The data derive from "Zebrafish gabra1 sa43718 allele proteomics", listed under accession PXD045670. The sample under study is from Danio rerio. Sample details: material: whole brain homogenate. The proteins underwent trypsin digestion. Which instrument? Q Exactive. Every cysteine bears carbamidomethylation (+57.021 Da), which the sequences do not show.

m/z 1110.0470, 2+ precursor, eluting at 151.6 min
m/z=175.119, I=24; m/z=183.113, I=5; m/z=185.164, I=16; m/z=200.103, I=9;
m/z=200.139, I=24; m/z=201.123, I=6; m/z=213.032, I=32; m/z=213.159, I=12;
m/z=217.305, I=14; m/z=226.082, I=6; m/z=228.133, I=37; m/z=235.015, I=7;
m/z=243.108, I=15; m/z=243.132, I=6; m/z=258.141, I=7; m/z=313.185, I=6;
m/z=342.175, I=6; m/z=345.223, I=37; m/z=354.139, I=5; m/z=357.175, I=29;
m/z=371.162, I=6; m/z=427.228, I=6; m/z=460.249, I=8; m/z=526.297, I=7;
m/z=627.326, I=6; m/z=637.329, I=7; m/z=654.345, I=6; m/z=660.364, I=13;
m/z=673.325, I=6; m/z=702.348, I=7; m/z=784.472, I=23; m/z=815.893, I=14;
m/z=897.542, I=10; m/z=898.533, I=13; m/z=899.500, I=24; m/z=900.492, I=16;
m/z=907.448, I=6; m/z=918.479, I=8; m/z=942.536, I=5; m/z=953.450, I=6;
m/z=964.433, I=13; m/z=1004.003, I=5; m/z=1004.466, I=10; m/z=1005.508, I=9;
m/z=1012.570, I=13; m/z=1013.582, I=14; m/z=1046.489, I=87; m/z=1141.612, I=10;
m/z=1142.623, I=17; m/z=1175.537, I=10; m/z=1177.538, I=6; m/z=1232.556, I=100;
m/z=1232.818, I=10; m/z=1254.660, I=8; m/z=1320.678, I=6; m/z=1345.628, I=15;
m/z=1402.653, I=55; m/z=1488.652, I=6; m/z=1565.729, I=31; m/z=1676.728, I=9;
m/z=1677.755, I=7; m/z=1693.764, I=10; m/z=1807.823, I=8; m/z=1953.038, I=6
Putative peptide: VLAQNQYGIGEPCETVDAVR (firm)
Molecular formula: C94H151N27O33S
Monoisotopic mass: 2218.0688 Da
Error: +4.8 ppm
Backbone bonds with an ion: 13 of 19
Taxon: Danio rerio
Neutral mass: 2218.079 Da
Ions assigned: 1232.556: y11 | 1046.489: y9 | 1402.653: y13 | 345.223: y3 | 228.133: internal-GIG | 1565.729: y14 | 357.175: internal-GIGE | 175.119: y1 | 185.164: a2 | 1345.628: y12 | 243.108: internal-QN | 660.364: y6 | 213.159: b2 | 1175.537: y10 | 1693.764: y15 | 200.103: internal-AQ | 1676.728: y15-NH3 | 1807.823: y16 | 460.249: y4 | 637.329: b6-NH3 | 526.297: b5 | 654.345: b6 | 201.123: internal-TV | 313.185: internal-LAQ | 427.228: internal-LAQN | 673.325: y12^2+ | 183.113: internal-TV-H2O